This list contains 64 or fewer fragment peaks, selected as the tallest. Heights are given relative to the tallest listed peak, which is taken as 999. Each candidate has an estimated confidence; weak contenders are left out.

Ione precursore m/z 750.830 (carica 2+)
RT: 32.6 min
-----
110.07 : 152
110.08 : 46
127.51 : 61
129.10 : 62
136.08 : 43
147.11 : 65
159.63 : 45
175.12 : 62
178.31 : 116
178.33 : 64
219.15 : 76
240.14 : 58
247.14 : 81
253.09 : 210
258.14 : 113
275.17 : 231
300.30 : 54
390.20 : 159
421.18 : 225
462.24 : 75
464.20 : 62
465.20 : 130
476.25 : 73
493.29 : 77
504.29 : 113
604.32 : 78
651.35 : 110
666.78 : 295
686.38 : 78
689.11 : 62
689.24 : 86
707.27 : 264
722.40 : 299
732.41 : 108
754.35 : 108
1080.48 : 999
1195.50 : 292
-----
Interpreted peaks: 110.07 imm(H); 136.08 imm(Y); 175.12 y1; 253.09 internal HD; 421.18 b4; 462.24 y4; 666.78 y11^2; 754.35 y6; 1080.48 y9; 1195.50 b11
Candidate: PAHDPNDYEVGMR
Confidence: 99%
PTMs: none; Molecular formula: C63H93N19O22S; Peptide ends: one end was not made by the enzyme

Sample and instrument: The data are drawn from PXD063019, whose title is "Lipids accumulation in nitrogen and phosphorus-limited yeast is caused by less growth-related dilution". The study covers Yarrowia lipolytica and Rhodotorula toruloides. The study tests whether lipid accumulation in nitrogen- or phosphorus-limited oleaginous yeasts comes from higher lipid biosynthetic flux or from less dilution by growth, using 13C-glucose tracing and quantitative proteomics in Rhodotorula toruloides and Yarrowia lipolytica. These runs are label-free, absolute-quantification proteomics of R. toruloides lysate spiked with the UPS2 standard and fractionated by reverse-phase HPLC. Experimental condition: strain: IFO0880; material: cells; method: label-free data-dependent acquisition, Orbitrap Fusion Lumos. The peptides come from proteins digested with trypsin. For these spectra the fragmentation method was HCD.